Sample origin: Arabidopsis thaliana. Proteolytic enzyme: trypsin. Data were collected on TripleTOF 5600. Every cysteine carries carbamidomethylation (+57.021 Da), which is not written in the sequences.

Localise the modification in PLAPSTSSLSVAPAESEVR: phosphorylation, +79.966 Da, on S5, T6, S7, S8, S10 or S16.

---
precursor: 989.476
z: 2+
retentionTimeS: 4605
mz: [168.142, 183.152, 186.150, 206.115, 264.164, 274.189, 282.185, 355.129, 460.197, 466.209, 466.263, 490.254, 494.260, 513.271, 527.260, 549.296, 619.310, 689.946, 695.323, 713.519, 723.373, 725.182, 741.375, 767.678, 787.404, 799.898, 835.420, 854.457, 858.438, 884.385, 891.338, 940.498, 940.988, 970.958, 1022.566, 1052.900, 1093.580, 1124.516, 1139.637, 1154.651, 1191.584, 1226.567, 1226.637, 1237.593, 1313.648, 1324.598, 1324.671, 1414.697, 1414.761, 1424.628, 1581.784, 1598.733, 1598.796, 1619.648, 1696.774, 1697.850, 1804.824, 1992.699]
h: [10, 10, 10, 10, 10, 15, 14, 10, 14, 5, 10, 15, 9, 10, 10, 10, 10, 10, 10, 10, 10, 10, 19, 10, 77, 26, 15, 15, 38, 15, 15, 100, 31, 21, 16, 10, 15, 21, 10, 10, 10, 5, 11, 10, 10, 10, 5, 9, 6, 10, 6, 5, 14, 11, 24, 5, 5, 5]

The modification is located at S10, i.e. PLAPSTSSLS[+79.9663]VAPAESEVR. Looking at b8 at 741.375, b9 at 854.457 and y10 at 1124.516, the match is with S10, not with S8. When tested against b8 at 741.375, b9 at 854.457 and y10 at 1124.516, the placement at S10 holds and the placement at S7 does not. The ions b8 at 741.375, b9 at 854.457 and y10 at 1124.516 fit S10 and not T6.

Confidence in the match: 99%
Identified fragments: 940.498 is parent-H3PO4²⁺, 787.404 is y7, 858.438 is y8, 799.898 is y16-H3PO4²⁺, 1696.774 is y16, 1124.516 is y10, 741.375 is b8, 1022.566 is b11-H3PO4, 274.189 is y2, 490.254 is y4, 835.420 is y17-H3PO4²⁺, 854.457 is b9, 1093.580 is b12-H3PO4, 1598.796 is y16-H3PO4, 282.185 is b3, 1226.637 is y12-H3PO4, 1313.648 is y13-H3PO4, 183.152 is a2, 466.263 is b5, 549.296 is b6-H2O, 619.310 is y5, 723.373 is b8-H2O, 1191.584 is b12, 1237.593 is y11, 1324.598 is y12, 1414.697 is y14-H3PO4